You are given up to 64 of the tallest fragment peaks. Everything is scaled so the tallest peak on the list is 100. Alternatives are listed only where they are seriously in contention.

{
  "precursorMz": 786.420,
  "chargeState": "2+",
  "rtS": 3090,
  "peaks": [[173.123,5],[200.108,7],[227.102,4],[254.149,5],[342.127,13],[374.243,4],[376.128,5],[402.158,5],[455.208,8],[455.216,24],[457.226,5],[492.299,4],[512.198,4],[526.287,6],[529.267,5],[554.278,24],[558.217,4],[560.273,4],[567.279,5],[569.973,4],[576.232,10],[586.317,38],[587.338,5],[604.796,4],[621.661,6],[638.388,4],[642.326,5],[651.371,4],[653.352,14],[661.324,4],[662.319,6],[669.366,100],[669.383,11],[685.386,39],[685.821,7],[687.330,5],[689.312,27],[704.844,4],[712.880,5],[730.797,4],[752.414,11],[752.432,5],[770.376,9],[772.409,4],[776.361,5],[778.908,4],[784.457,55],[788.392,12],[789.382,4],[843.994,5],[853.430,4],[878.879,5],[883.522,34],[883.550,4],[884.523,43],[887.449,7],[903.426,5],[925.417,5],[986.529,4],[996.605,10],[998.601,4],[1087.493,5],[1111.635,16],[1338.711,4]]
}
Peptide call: FSPEDIVVVPDAGVK, probability 99%
Molecular formula: C72H114N16O23
Intensity explained: 64%
Bond coverage: 9 of 14
Species: Candidatus Lokiarchaeum
Peak labels: 227.102 is int(PE); 342.127 is int(PED); 374.243 is y4; 455.216 is int(PEDI); 457.226 is int(EDIV); 554.278 is int(PEDIV); 558.217 is b5-H2O; 576.232 is b5; 586.317 is y6; 653.352 is int(PEDIVV); 669.366 is y13^2; 685.386 is y7; 689.312 is b6; 712.880 is y14^2; 770.376 is b7-H2O; 784.457 is y8; 788.392 is b7; 883.522 is y9; 887.449 is b8; 986.529 is b9; 996.605 is y10; 1111.635 is y11

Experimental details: Species of origin: Candidatus Lokiarchaeum ossiferum. The sample: material: formaldehyde-crosslinked cell lysate; treatment: IgG beads (control); extract: immunoprecipitation, on-bead digest. Enzyme used for proteolysis: trypsin. Acquisition was done on timsTOF HT.